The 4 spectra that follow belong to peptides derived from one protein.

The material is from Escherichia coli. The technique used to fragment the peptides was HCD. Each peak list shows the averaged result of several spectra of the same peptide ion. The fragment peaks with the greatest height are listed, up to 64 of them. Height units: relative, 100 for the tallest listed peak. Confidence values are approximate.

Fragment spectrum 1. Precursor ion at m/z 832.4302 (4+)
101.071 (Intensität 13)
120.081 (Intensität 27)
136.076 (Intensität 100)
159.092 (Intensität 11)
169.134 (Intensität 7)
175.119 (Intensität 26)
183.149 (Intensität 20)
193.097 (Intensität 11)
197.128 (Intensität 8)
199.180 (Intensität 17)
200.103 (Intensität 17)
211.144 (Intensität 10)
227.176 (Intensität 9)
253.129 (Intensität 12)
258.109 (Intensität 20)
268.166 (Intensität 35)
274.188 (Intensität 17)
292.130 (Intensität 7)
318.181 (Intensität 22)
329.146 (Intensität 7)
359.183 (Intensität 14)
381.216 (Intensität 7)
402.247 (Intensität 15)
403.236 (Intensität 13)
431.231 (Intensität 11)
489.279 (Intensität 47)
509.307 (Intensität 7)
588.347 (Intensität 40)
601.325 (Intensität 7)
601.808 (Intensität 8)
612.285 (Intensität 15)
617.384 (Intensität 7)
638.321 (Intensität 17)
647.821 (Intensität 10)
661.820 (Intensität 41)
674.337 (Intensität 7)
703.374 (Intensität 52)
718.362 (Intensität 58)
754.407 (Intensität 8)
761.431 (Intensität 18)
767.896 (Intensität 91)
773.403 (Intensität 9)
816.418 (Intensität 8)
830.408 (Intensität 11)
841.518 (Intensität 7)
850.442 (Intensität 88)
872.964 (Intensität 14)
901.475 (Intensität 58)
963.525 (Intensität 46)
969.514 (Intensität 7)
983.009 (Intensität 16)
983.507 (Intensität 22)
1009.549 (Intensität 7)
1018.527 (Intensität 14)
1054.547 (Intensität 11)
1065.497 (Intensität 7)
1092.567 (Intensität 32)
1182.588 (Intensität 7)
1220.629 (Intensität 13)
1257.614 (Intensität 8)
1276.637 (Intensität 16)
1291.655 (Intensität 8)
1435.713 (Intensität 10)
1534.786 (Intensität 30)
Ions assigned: 175.119: y1 +R; 274.188: y2 +V; 402.247: y3 +Q; 489.279: y4 +S; 588.347: y5 +V; 703.374: y6 +D; 850.442: y7 +F; 963.525: y8 +L; 1092.567: y9 +E; 1220.629: y10 +Q; 1291.655: y11 +A; 612.285: b11++; 661.820: b12++ +V; 1435.713: b13 +I; 718.362: b13++; 1534.786: b14 +V; 767.896: b14++; 816.418: b15++ +P; 872.964: b16++ +I; 901.475: b17++ +G; 601.325: b17+++; 983.009: b18++ +Y; 1018.527: b19++ +A; 1182.588: b22++ +AQE; 601.808: y10-H2O++; 169.134: VP-CO internal; 183.149: PI-CO internal; 197.128: VP internal; 200.103: AQ internal; 211.144: PI internal; 258.109: QE internal; 268.166: PIG internal; 292.130: GYA internal; 329.146: AQE internal; 431.231: PIGY internal; 101.071: immonium Q; 120.081: immonium F; 136.076: immonium Y; 159.092: immonium W; 983.507: b18++ isotope
Rank 1: STWTTLAHHGMVIVPIGYAAQELFDVSQVR
Reliability: high

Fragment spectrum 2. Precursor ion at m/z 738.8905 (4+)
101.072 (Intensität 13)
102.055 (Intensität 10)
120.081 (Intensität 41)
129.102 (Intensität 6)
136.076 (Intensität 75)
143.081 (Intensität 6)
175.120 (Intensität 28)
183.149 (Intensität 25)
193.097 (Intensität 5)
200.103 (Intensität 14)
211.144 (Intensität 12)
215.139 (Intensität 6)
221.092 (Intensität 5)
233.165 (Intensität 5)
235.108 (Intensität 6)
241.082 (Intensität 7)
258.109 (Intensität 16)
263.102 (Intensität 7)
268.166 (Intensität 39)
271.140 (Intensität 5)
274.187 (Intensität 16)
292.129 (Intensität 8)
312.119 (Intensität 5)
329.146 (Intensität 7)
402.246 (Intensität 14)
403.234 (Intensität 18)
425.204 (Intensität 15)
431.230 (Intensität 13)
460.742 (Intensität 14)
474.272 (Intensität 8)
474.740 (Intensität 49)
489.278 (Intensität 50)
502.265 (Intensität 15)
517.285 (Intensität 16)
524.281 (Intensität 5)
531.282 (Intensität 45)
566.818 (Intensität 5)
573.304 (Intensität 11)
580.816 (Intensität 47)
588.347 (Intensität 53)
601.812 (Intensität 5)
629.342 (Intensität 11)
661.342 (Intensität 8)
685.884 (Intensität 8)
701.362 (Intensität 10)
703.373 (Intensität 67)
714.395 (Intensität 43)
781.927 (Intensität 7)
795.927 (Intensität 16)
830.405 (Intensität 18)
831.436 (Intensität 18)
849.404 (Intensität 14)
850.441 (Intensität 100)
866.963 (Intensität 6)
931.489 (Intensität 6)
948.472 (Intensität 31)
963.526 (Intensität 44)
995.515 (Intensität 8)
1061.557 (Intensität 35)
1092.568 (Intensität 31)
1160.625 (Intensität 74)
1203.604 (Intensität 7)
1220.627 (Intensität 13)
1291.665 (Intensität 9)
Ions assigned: 175.120: y1 +R; 274.187: y2 +V; 402.246: y3 +Q; 489.278: y4 +S; 588.347: y5 +V; 703.373: y6 +D; 850.441: y7 +F; 963.526: y8 +L; 1092.568: y9 +E; 1220.627: y10 +Q; 1291.665: y11 +A; 524.281: b5; 661.342: b6 +H; 849.404: b8 +GM; 425.204: b8++; 948.472: b9 +V; 474.740: b9++; 1061.557: b10 +I; 531.282: b10++; 1160.625: b11 +V; 580.816: b11++; 629.342: b12++ +P; 685.884: b13++ +I; 714.395: b14++ +G; 795.927: b15++ +Y; 866.963: b17++ +AA; 995.515: b19++ +QE; 1203.604: y10-NH3; 601.812: y10-H2O++; 143.081: AA internal; 183.149: PI-CO internal; 193.097: GY-CO internal; 200.103: AQ internal; 211.144: PI internal; 215.139: TL internal; 221.092: GY internal; 235.108: YA internal; 258.109: QE internal; 263.102: FD internal; 268.166: PIG internal; 271.140: AAQ internal; 292.129: GYA internal; 329.146: AQE internal; 431.230: PIGY internal; 502.265: PIGYA internal; 573.304: PIGYAA internal; 101.072: immonium Q; 102.055: immonium E; 120.081: immonium F; 136.076: immonium Y
Rank 1: TTLAHHGMVIVPIGYAAQELFDVSQVR
Reliability: high

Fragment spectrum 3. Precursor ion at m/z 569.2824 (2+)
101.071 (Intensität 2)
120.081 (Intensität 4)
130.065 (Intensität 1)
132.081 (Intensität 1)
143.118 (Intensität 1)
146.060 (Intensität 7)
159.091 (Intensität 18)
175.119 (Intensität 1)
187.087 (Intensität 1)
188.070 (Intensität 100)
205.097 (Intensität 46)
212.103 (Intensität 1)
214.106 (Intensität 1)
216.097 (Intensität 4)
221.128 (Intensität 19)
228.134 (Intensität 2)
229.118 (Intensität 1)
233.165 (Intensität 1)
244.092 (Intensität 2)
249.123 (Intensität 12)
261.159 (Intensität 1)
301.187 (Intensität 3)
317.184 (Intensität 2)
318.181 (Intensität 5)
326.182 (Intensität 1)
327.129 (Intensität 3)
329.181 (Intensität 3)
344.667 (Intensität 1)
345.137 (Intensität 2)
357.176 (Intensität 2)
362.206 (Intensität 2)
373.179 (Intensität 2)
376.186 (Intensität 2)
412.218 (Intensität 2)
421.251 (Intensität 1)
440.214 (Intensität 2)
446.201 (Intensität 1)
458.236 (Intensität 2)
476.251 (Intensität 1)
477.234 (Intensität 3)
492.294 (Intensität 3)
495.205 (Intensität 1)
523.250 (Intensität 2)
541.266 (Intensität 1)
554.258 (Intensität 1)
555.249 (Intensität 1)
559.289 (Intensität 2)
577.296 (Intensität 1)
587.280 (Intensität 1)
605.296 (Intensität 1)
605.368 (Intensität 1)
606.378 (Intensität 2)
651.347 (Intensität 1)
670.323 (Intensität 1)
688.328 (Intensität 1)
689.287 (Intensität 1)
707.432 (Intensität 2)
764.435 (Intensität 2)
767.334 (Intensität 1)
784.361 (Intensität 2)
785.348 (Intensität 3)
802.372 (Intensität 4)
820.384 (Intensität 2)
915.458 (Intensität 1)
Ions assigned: 205.097: y1 +W; 318.181: y2 +L; 249.123: b2 +TF; 362.206: b3 +L; 477.234: b4 +D; 605.296: b5 +Q; 820.384: b8 +TGG; 187.087: y1-H2O; 587.280: b5-H2O; 688.328: b6-H2O; 802.372: b8-H2O; 915.458: b9-H2O; 221.128: a2; 577.296: a5; 216.097: TGG internal; 228.134: GGL internal; 327.129: DQT-H2O internal; 329.181: TGGL internal; 345.137: DQT internal; 357.176: LDQ internal; 376.186: FLD internal; 101.071: immonium Q; 120.081: immonium F; 159.091: immonium W
Rank 1: TFLDQTGGLW
Reliability: high

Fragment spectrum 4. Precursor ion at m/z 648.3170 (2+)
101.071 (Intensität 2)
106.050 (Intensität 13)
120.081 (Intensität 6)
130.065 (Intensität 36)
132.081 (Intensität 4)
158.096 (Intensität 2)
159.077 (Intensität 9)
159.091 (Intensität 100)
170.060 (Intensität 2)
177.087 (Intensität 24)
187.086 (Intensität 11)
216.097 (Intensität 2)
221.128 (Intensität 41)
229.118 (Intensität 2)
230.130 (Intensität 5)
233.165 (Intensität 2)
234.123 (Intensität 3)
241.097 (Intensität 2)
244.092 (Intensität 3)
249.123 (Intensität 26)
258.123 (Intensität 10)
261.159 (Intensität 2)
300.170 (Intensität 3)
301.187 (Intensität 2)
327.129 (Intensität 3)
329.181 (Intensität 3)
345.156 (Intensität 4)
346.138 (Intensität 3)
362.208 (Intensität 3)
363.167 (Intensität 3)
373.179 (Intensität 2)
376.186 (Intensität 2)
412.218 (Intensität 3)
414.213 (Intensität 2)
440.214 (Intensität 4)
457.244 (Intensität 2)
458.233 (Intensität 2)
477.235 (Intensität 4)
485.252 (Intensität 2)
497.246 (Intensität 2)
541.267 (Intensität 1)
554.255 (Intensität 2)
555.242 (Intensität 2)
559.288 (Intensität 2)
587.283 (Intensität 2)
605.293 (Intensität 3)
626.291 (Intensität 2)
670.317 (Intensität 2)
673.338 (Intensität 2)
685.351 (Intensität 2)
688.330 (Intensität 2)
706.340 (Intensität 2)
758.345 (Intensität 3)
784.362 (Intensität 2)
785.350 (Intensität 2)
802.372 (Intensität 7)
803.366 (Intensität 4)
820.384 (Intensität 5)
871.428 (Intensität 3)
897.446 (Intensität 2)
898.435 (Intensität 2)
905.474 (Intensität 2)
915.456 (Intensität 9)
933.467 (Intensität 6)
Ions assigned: 106.050: y1 +S; 177.087: y2 +A; 363.167: y3 +W; 249.123: b2 +TF; 362.208: b3 +L; 477.235: b4 +D; 605.293: b5 +Q; 706.340: b6 +T; 820.384: b8 +GG; 933.467: b9 +L; 159.077: y2-H2O; 345.156: y3-H2O; 458.233: y4-H2O; 587.283: b5-H2O; 688.330: b6-H2O; 802.372: b8-H2O; 915.456: b9-H2O; 221.128: a2; 905.474: a9; 216.097: TGG internal; 229.118: LD internal; 230.130: WA-CO internal; 233.165: FL-CO internal; 244.092: DQ internal; 258.123: WA internal; 261.159: FL internal; 300.170: LW internal; 329.181: TGGL internal; 376.186: FLD internal; 414.213: GGLW internal; 101.071: immonium Q; 120.081: immonium F; 159.091: immonium W; 803.366: b8-H2O isotope
Rank 1: TFLDQTGGLWAS
Reliability: high

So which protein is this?
NAD(P)H dehydrogenase (quinone) (wrbA, P0A8G6).

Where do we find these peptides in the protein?
TFLDQTGGLW (89-98), TFLDQTGGLWAS (89-100), STWTTLAHHGMVIVPIGYAAQELFDVSQVR (126-155), TTLAHHGMVIVPIGYAAQELFDVSQVR (129-155).

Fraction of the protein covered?
The peptides include 42 of the 198 residues of the protein (21%).